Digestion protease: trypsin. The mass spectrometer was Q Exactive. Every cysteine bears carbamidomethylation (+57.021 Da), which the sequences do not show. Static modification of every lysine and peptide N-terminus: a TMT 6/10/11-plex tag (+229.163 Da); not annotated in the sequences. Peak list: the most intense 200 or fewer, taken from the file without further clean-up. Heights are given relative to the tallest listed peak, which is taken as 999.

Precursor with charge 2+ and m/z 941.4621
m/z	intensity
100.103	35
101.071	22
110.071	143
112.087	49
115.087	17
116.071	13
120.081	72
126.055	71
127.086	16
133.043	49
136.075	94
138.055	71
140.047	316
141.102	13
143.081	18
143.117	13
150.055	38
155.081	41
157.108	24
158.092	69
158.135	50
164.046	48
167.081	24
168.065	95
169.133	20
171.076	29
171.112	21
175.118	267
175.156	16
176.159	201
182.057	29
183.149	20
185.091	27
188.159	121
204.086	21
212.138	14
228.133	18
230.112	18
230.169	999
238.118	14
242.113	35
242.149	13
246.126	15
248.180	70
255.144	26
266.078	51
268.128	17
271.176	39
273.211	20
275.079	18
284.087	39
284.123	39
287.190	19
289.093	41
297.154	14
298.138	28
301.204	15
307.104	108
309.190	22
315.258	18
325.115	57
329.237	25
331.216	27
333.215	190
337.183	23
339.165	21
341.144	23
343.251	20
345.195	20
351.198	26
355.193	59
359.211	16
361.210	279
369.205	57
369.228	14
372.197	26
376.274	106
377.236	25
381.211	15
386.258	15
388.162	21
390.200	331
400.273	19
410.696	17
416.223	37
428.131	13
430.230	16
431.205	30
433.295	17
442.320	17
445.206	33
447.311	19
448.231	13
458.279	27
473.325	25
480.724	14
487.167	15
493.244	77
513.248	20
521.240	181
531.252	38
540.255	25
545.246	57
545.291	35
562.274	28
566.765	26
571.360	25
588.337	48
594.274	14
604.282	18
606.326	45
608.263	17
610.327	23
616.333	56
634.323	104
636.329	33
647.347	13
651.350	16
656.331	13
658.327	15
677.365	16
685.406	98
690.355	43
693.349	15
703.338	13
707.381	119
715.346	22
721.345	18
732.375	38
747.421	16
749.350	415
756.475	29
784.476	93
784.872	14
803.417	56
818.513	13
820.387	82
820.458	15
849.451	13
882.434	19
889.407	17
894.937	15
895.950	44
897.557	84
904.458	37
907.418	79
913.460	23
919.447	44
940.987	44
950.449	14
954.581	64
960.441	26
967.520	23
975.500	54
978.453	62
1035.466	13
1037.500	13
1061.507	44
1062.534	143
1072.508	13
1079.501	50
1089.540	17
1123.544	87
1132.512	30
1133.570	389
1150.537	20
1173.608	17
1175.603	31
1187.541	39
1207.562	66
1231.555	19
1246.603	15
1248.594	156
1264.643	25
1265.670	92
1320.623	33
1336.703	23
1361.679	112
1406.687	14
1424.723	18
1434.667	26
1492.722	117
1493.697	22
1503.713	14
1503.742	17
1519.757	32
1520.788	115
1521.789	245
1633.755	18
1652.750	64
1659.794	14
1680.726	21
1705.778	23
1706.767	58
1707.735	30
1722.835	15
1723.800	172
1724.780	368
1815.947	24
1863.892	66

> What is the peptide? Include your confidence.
{"CMLDASATAGLNCLR": "secure"}

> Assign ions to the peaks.
cleaved tag at 230.169, b4+ at 749.350, y11+ at 1133.570, b1+ at 390.200, y1+ at 175.118, b2+ at 521.240, y12+ at 1248.594, y10+ at 1062.534, y14+ at 1492.722, y13+ at 1361.679, b3+ at 634.323, b5+ at 820.387, b6+ at 907.418, a2+ at 493.244, y1-NH3+ at 158.092, b10+ at 1207.562, b7+ at 978.453, y4-NH3+ at 545.246, y7+ at 803.417, y9+ at 975.500, b8+ at 1079.501, Imm-R-NH3 at 112.087, Imm-C(cam) at 133.043, a3+ at 606.326, y2-NH3+ at 271.176, y6+ at 732.375, y8+ at 904.458, y3-NH3+ at 431.205, y4+ at 562.274, b7-H2O+ at 960.441, y1-H2O+ at 157.108, y6-NH3+ at 715.346, internal-LNC at 388.162, b9+ at 1150.537, internal-ASA at 230.112, b6-H2O+ at 889.407, y5-NH3+ at 658.327, internal-AGL at 242.149, y3+ at 448.231

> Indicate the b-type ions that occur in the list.
b1, b2, b3, b4, b5, b6, b7, b8, b9 and b10.

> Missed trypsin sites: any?
Count: 0.

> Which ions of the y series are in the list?
y1, y3, y4, y6, y7, y8, y9, y10, y11, y12, y13 and y14.

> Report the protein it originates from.
Uncharacterized protein (NEMVEDRAFT_v1g233881, A7RFJ9), residues 155 to 169.